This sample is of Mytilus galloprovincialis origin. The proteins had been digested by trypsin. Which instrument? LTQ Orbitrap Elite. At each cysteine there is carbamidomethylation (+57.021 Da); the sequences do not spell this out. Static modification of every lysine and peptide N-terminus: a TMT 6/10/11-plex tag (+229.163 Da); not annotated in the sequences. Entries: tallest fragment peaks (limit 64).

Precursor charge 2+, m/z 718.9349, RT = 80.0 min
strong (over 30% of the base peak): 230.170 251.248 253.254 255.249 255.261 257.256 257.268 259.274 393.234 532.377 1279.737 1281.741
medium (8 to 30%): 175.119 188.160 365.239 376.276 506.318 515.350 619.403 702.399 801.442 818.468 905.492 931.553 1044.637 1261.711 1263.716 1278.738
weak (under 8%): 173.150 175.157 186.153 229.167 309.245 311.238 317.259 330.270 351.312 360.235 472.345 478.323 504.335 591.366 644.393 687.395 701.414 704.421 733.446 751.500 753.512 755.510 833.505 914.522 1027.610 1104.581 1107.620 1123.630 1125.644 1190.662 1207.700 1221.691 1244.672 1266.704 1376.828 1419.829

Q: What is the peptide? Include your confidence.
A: YILNGDKR [very high, 99%]

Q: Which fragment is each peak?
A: 175.119: y1, 230.170: whole tag, 365.239: a1, 393.234: b1, 478.323: a2, 506.318: b2, 515.350: y2-NH3, 532.377: y2, 619.403: b3, 687.395: y4-NH3, 704.421: y4, 733.446: b4, 801.442: y5-NH3, 818.468: y5, 905.492: b6, 914.522: y6-NH3, 931.553: y6, 1027.610: y7-NH3, 1044.637: y7